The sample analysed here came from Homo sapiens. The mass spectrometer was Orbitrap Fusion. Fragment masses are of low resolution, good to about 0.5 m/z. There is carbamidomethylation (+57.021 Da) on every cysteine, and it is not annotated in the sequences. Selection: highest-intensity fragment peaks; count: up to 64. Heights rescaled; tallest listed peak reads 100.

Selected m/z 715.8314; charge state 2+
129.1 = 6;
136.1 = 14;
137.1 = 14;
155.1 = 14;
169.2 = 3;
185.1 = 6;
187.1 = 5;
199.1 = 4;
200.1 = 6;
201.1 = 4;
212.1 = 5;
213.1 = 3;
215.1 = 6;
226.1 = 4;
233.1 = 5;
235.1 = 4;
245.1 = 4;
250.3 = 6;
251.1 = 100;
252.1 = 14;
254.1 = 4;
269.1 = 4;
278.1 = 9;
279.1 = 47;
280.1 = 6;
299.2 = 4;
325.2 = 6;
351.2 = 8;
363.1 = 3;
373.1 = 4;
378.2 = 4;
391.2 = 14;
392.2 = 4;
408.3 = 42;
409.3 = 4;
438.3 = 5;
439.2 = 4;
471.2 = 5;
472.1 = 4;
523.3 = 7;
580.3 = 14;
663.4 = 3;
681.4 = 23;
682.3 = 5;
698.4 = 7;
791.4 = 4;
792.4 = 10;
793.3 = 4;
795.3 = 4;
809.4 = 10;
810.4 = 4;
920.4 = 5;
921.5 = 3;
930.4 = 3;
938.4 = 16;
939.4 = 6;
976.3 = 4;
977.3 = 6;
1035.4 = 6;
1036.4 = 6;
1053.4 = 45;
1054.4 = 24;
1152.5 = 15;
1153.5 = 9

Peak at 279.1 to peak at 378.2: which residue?
The step is 99.1; valine (V) has residue mass 99.1 and matches it.

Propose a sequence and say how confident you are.
DYVDEQTGDGPVK[+8.0142], 99%

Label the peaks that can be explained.
ion	m/z
imm(Y)	136.1
y1-H2O	137.1
y1	155.1
a2	251.1
y2	254.1
b2	279.1
y3	351.2
b3	378.2
y4-NH3	391.2
y4-NH3 iso1	392.2
y4	408.3
y4 iso1	409.3
y5	523.3
y6	580.3
y7-H2O	663.4
y7	681.4
y7 iso1	682.3
y8-H2O	791.4
y8-NH3	792.4
y8-NH3 iso1	793.3
y8	809.4
y8 iso1	810.4
y9-H2O	920.4
y9	938.4
y9 iso1	939.4
y10-H2O	1035.4
y10-NH3	1036.4
y10	1053.4
y10 iso1	1054.4
y11	1152.5
y11 iso1	1153.5

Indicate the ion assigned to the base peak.
m/z 251.1 is a2: the first 2 residues (DY), charge 1+, minus CO.

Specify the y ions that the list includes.
y1, y2, y3, y4, y5, y6, y7, y8, y9, y10 and y11.

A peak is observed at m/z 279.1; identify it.
The ion b2 gives the peak at m/z 279.1; it corresponds to the first 2 residues (DY), charge 1+.

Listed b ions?
b2 and b3.